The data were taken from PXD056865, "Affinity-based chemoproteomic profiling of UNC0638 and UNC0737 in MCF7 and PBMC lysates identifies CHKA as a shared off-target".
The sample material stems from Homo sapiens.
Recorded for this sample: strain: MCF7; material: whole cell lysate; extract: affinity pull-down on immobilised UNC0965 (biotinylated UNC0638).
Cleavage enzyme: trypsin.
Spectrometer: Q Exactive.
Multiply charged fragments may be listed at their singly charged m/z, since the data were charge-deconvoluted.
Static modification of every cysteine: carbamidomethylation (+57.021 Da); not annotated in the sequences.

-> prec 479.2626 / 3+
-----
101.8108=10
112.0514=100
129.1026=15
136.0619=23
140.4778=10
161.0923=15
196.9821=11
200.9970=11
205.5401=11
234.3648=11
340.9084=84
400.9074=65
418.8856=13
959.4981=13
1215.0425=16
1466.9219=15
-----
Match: KILSSDDSLRSSK
Match probability: 0.60
Also possible: none found
Observed mass: 1434.766 Da
Explained peaks: y(3)^2 +SSK = 161.0923; b(9) = 959.4981; y(1)-H2O = 129.1026